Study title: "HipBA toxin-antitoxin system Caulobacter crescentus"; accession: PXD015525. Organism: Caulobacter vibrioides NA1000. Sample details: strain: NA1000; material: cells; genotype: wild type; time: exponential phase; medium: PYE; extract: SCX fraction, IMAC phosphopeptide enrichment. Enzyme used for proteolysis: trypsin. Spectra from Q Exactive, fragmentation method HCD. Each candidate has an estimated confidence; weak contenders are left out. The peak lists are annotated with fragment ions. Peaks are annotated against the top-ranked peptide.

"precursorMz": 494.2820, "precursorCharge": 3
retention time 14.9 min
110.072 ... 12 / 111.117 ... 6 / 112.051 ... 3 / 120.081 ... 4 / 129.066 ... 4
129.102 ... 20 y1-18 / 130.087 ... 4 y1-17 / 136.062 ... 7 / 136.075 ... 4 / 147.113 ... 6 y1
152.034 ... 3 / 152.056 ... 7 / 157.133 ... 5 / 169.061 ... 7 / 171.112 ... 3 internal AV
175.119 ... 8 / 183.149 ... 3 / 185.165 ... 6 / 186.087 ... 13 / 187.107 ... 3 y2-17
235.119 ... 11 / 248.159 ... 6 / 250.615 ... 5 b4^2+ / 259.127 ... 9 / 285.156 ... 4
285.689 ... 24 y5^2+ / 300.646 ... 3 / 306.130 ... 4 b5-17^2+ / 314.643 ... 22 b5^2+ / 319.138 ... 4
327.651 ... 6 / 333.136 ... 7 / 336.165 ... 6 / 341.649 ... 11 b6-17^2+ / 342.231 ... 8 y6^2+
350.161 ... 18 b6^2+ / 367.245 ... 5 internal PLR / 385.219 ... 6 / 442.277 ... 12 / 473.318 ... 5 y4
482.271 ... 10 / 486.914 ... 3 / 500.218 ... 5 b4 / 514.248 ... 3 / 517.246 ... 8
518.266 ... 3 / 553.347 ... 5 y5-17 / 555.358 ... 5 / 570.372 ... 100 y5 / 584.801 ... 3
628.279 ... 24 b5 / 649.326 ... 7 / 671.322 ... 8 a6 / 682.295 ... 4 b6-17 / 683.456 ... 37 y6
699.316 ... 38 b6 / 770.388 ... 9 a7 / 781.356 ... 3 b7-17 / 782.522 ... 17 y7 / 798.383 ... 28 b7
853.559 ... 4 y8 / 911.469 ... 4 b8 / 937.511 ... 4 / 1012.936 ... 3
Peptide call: NRDNQAVLPLRGK
Posterior probability: 0.99
Other contenders: none found
Precursor mass error: -1.9 ppm
Share of listed intensity explained: 66%
Cleavages seen: 7 of 12
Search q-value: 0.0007
From protein: DNA gyrase subunit B (gyrB, B8GXQ0)
Location: 454-466
Protein's organism: Caulobacter vibrioides